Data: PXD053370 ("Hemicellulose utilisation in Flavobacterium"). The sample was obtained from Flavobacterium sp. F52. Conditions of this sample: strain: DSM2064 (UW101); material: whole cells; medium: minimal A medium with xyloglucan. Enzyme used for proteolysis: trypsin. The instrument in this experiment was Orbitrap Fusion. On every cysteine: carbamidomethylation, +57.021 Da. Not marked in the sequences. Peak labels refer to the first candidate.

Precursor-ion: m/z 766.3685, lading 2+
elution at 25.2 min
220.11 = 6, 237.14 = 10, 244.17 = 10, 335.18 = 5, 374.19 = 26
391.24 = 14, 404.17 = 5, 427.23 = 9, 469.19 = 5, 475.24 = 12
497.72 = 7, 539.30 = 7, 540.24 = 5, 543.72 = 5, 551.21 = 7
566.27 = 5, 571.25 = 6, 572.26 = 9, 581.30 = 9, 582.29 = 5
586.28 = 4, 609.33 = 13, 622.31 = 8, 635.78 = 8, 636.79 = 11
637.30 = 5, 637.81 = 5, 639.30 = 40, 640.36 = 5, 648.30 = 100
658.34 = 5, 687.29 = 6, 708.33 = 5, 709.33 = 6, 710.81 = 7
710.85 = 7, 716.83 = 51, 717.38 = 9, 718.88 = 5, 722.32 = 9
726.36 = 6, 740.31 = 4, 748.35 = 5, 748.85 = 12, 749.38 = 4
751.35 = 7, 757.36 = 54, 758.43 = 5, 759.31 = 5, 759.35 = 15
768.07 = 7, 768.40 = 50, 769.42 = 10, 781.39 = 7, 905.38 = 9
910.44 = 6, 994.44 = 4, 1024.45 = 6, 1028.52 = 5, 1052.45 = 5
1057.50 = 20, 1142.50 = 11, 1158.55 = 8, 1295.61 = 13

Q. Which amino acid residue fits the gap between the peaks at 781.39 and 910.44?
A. The two peaks differ by 129.05; this matches glutamate (E), residue mass 129.04.

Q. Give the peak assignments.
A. y2 (244.17), y3 (391.24), y5 (609.33), y7 (781.39), y8 (910.44), y9 (1057.50), y10 (1158.55), y11 (1295.61), y11++ (648.30), y12++ (716.83), b2 (237.14), b3 (374.19), b4 (475.24), b5 (622.31), b6 (751.35), b9 (994.44), b9++ (497.72), b10++ (571.25), y11-H2O++ (639.30), y12-NH3++ (708.33), b8-H2O (905.38), b11-H2O++ (635.78), p-H2O++ (757.36)

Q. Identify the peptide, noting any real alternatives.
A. VHHTFEGDAFFPK
Posterior probability: 99%

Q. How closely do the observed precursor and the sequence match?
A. That is an error of -2.0 ppm, since the calculated m/z is 766.3701.

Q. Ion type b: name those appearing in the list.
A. b2, b3, b4, b5, b6, b9 and b10.